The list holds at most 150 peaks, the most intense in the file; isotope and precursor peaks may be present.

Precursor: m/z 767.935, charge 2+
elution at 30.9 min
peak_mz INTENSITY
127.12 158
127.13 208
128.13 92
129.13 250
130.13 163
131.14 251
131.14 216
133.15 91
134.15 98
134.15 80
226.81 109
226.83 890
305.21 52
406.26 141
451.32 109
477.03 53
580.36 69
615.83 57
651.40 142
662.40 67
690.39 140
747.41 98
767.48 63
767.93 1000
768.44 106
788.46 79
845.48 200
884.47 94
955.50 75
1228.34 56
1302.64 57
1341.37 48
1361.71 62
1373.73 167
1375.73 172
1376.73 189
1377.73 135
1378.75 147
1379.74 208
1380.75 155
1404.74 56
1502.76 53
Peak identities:
* 127.12 = tag reporter
* 127.13 = tag reporter
* 128.13 = tag reporter
* 129.13 = tag reporter
* 130.13 = tag reporter
* 131.14 = tag reporter
* 131.14 = tag reporter
* 133.15 = tag reporter
* 134.15 = tag reporter
* 134.15 = tag reporter
* 305.21 = whole tag
* 406.26 = b1
* 451.32 = y1
* 580.36 = y2
* 651.40 = y3
* 662.40 = a3
* 690.39 = b3
* 747.41 = b4
* 767.93 = parent^2
* 768.44 = parent^2 iso1
* 788.46 = y4
* 845.48 = y5
* 884.47 = b5
* 955.50 = b6
Likeliest peptide: [TMTpro]-TFHGHAEK[TMTpro]
Confidence: firm, 99%
Formula: C57[13C]14H109N15[15N]4O18
Calculated mass: 1533.8549 Da
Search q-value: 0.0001
Residues whose order the peaks leave open: F2-H3

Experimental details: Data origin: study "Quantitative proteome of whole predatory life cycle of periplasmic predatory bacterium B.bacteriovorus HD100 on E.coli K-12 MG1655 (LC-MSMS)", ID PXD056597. The sample was prepared from Bdellovibrio bacteriovorus HD100. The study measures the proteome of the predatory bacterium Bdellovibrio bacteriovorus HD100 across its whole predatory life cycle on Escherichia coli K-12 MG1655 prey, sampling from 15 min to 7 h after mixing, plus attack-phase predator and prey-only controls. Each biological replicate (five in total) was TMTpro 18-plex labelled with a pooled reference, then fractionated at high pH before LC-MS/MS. Sample details: strain: HD100 and K-12 MG1655; material: cell pellet; genotype: wild type; medium: Ca/HEPES buffer. Digest: trypsin. Which instrument? Orbitrap Fusion Lumos.